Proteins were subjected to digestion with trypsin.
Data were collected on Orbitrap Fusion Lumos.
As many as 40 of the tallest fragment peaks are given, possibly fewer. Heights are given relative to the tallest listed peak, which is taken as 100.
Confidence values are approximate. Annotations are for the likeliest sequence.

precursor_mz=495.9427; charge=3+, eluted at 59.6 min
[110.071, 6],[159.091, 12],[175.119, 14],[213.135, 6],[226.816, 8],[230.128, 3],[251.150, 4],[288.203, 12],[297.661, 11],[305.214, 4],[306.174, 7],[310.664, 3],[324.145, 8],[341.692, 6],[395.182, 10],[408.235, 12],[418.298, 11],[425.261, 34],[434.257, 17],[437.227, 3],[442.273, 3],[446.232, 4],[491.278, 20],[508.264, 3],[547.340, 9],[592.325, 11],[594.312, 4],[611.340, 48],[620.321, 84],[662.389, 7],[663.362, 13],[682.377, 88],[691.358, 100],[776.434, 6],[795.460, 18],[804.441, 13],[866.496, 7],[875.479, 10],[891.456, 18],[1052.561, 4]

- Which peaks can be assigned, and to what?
  175.12 (y1), 288.20 (y2), 425.26 (y3), 213.14 (y3++), 611.34 (y4), 306.17 (y4++), 682.38 (y5), 341.69 (y5++), 795.46 (y6), 866.50 (y7), 1052.56 (y9), 434.26 (b1), 491.28 (b2), 620.32 (b3), 691.36 (b4), 804.44 (b5), 875.48 (b6), 408.24 (y3-NH3), 594.31 (y4-NH3), 297.66 (y4-NH3++), 592.33 (a3), 663.36 (a4), 251.15 (internal HL), 324.15 (internal WH), 395.18 (internal AWH), 437.23 (internal WHL), 508.26 (internal IAWH), 110.07 (Imm-H), 159.09 (Imm-W), 305.21 (whole tag)

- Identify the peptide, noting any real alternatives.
  1) (tmtpro)-EGEAIAWHLR (almost certain)

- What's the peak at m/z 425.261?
  m/z 425.261 is assigned as y3, that is, the last 3 residues (HLR), charge 1+.

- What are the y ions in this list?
  y1, y2, y3, y4, y5, y6, y7 and y9.

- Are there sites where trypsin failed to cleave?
  No site was missed.